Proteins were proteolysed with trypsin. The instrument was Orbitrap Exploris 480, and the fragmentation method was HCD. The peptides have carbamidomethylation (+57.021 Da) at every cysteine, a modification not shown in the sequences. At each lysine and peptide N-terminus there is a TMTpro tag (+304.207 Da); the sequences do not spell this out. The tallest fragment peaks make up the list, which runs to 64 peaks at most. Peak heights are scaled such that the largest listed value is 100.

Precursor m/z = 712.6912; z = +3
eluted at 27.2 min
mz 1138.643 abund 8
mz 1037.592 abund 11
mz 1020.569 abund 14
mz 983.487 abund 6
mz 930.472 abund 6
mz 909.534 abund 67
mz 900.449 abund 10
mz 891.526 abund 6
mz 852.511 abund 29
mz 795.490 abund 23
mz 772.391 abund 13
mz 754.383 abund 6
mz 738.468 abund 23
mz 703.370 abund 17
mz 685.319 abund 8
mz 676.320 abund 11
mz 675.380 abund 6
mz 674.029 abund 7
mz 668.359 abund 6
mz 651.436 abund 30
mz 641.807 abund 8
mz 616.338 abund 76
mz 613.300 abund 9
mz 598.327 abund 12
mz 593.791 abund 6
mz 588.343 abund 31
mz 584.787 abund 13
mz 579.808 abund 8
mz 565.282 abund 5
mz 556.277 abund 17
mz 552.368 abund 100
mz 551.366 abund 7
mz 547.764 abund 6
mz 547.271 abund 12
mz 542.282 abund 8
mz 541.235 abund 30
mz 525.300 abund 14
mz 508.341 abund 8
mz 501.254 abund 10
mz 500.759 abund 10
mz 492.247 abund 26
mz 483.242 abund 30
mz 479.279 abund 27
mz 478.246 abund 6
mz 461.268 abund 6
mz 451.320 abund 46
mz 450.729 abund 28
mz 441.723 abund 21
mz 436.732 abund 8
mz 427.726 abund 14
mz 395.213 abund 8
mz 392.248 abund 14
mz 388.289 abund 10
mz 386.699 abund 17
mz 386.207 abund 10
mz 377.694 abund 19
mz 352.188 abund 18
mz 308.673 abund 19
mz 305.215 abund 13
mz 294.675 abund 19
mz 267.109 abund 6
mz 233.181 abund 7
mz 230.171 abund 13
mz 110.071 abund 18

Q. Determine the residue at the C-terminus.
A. Lysine (K)

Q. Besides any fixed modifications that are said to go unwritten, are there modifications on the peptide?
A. Yes. To report: phosphorylation on S5.

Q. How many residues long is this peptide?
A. It has 15 residues.

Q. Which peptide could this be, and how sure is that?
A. SSHSS[+79.9663]QTQGGGSVTK
Confidence in the match: 0.99
Alternative assignments: none

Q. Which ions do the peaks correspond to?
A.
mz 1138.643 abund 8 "y(9)"
mz 1037.592 abund 11 "y(8)"
mz 1020.569 abund 14 "y(8)-NH3"
mz 983.487 abund 6 "none"
mz 930.472 abund 6 "none"
mz 909.534 abund 67 "y(7)"
mz 900.449 abund 10 "b(6)-H3PO4"
mz 891.526 abund 6 "y(7)-H2O"
mz 852.511 abund 29 "y(6)"
mz 795.490 abund 23 "y(5)"
mz 772.391 abund 13 "b(5)-H3PO4"
mz 754.383 abund 6 "none"
mz 738.468 abund 23 "y(4)"
mz 703.370 abund 17 "b(4)"
mz 685.319 abund 8 "none"
mz 676.320 abund 11 "none"
mz 675.380 abund 6 "a(4)"
mz 674.029 abund 7 "none"
mz 668.359 abund 6 "y(11)-H3PO4++"
mz 651.436 abund 30 "y(3)"
mz 641.807 abund 8 "none"
mz 616.338 abund 76 "b(3)"
mz 613.300 abund 9 "none"
mz 598.327 abund 12 "b(3)-H2O"
mz 593.791 abund 6 "b(9)-H3PO4++"
mz 588.343 abund 31 "a(3)"
mz 584.787 abund 13 "none"
mz 579.808 abund 8 "none"
mz 565.282 abund 5 "b(8)-H3PO4++"
mz 556.277 abund 17 "none"
mz 552.368 abund 100 "y(2)"
mz 551.366 abund 7 "none"
mz 547.764 abund 6 "none"
mz 547.271 abund 12 "none"
mz 542.282 abund 8 "none"
mz 541.235 abund 30 "b(7)-H2O++"
mz 525.300 abund 14 "none"
mz 508.341 abund 8 "none"
mz 501.254 abund 10 "b(7)-H3PO4++"
mz 500.759 abund 10 "none"
mz 492.247 abund 26 "none"
mz 483.242 abund 30 "none"
mz 479.279 abund 27 "b(2)"
mz 478.246 abund 6 "none"
mz 461.268 abund 6 "b(2)-H2O"
mz 451.320 abund 46 "y(1)"
mz 450.729 abund 28 "b(6)-H3PO4++"
mz 441.723 abund 21 "none"
mz 436.732 abund 8 "none"
mz 427.726 abund 14 "none"
mz 395.213 abund 8 "none"
mz 392.248 abund 14 "b(1)"
mz 388.289 abund 10 "none"
mz 386.699 abund 17 "b(5)-H3PO4++"
mz 386.207 abund 10 "none"
mz 377.694 abund 19 "none"
mz 352.188 abund 18 "b(4)++"
mz 308.673 abund 19 "b(3)++"
mz 305.215 abund 13 "tag ion"
mz 294.675 abund 19 "none"
mz 267.109 abund 6 "none"
mz 233.181 abund 7 "none"
mz 230.171 abund 13 "none"
mz 110.071 abund 18 "immonium H"

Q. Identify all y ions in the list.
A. y1, y2, y3, y4, y5, y6, y7, y8 and y9.